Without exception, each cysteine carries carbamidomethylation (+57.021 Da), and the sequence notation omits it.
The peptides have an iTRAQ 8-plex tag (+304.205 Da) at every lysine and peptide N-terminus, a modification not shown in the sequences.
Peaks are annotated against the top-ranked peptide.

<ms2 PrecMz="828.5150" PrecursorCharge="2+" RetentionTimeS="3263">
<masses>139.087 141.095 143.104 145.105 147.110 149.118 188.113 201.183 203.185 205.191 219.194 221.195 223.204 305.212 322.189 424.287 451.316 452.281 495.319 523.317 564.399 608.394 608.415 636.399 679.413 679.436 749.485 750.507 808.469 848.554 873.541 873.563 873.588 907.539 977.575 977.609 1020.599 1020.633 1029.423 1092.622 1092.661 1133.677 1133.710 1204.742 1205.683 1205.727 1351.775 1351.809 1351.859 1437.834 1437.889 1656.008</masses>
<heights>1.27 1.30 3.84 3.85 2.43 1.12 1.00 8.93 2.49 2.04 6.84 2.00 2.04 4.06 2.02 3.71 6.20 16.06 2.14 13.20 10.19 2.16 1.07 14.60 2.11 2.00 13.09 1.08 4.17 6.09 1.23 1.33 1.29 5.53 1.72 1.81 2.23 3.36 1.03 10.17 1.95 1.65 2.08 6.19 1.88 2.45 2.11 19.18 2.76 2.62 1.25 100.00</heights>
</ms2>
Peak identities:
ion	m/z
y1	451.316
y2	564.399
y3	679.436
y4	808.469
y5	907.539
y6	1020.633
y7	1133.710
y8	1204.742
b1	452.281
b2	523.317
b3	636.399
b4	749.485
b5	848.554
b6	977.609
b7	1092.622
a1	424.287
a2	495.319
a3	608.415
parent	1656.008
tag ion	305.212
Proposed sequence: FALLVEDLK [0.99]
Theoretical neutral mass: 1655.0119 Da
Share of listed intensity explained: 71%
Bonds covered: 8 of 8
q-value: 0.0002
Stretches of unproven order: none

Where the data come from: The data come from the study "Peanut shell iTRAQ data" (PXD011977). The sample under study is from Arachis hypogaea. Recorded for this sample: run type: fraction series; material: shell; extract: high-pH reversed-phase peptide fraction; itraq channels: mixed treatment conditions. Digestion was done with trypsin. Run on TripleTOF 5600.